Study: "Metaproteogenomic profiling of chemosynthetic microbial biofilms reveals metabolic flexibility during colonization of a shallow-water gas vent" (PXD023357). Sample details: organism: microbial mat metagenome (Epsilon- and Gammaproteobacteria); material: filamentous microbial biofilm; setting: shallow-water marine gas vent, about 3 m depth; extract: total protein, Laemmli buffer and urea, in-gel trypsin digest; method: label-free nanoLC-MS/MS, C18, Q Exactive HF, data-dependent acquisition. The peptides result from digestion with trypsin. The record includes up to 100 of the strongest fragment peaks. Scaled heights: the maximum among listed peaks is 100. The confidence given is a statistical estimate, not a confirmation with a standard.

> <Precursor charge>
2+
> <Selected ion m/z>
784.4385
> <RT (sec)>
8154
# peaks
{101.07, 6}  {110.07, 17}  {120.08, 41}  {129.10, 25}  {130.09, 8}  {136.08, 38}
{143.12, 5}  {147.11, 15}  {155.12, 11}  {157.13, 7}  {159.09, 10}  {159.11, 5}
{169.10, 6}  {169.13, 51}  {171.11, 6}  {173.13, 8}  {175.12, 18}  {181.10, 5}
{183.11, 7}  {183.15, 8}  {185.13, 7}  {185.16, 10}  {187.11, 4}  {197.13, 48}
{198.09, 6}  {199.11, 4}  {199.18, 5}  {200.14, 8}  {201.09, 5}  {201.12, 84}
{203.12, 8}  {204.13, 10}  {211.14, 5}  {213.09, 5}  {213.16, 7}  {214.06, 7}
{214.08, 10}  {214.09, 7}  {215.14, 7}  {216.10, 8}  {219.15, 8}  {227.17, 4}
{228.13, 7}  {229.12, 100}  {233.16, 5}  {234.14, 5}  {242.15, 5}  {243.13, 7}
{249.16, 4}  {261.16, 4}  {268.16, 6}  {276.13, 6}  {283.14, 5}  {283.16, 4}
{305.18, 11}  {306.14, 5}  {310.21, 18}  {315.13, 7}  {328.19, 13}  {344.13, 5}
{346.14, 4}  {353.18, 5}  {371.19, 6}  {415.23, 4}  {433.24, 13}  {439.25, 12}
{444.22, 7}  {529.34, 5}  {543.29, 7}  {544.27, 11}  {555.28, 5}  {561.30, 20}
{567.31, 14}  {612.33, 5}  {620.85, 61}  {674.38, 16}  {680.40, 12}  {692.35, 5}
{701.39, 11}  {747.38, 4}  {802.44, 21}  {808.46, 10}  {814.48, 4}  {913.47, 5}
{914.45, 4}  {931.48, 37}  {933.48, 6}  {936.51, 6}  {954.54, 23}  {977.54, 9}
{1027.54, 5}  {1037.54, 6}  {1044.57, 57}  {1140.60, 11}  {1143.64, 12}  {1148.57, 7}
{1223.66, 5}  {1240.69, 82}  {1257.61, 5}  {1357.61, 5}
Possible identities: {"DLVPVLEQIQQTGK": "high"}
Precursor error: +0.5 ppm; Intensity explained: 64%
Fragment matches:
* 147.11 = y1 +K
* 204.13 = y2 +G
* 305.18 = y3 +T
* 433.24 = y4 +Q
* 561.30 = y5 +Q
* 674.38 = y6 +I
* 802.44 = y7 +Q
* 931.48 = y8 +E
* 1044.57 = y9 +L
* 1143.64 = y10 +V
* 1240.69 = y11 +P
* 620.85 = y11 2+
* 229.12 = b2 +DL
* 328.19 = b3 +V
* 129.10 = y1-H2O
* 130.09 = y1-NH3
* 187.11 = y2-NH3
* 415.23 = y4-H2O
* 543.29 = y5-H2O
* 544.27 = y5-NH3
* 913.47 = y8-H2O
* 914.45 = y8-NH3
* 1027.54 = y9-NH3
* 1223.66 = y11-NH3
* 612.33 = y11-NH3 2+
* 201.12 = a2
* 169.13 = internal-VP-CO
* 185.16 = internal-LV-CO
* 197.13 = internal-VP
* 213.16 = internal-LV
* 215.14 = internal-LE-CO
* 242.15 = internal-QI
* 243.13 = internal-LE
* 310.21 = internal-LVP
* 353.18 = internal-LEQ-H2O
* 371.19 = internal-LEQ
* 439.25 = internal-PVLE
* 567.31 = internal-PVLEQ
* 680.40 = internal-PVLEQI
* 101.07 = immonium Q